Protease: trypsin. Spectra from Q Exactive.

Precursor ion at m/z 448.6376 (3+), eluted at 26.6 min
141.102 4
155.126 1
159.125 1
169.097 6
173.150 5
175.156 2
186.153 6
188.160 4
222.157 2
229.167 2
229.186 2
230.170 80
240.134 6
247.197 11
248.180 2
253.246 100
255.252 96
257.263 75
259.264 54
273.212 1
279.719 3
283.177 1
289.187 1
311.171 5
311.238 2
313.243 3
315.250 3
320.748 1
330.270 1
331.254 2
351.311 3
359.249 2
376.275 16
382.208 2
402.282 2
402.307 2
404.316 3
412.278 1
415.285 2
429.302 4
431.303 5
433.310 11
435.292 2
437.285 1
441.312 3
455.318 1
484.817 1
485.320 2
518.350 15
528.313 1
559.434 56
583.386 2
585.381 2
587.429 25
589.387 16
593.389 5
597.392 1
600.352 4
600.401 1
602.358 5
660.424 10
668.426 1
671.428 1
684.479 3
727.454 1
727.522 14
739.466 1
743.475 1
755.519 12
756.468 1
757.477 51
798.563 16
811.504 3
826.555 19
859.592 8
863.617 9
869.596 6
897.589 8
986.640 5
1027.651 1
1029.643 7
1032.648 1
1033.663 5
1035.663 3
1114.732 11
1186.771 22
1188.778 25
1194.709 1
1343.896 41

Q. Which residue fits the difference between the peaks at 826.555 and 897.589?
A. The separation is 71.034, consistent with alanine (A) at residue mass 71.037.

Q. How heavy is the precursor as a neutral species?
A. The calculation (m/z − 1.00728) × 3 returns 1342.891 Da.

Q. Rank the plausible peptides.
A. (tmt)-K(tmt)PAAAAK(tmt)
Posterior probability: 99%

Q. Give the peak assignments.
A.
ion	m/z
y1	376.275
y3	518.350
y4	589.387
y5	660.424
y6	757.477
b1	587.429
b2	684.479
b3	755.519
b4	826.555
b5	897.589
b6++	484.817
y1-NH3	359.249
y2-H2O	429.302
a1	559.434
a3	727.522
a4	798.563
a5	869.596
p	1343.896
int. PAA	240.134
int. PAAA	311.171
int. PAAAA	382.208
intact tag	230.170

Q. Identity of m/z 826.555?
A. You are looking at b4 at m/z 826.555, which corresponds to the first 4 residues (KPAA), charge 1+.

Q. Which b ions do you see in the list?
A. b1, b2, b3, b4, b5 and b6.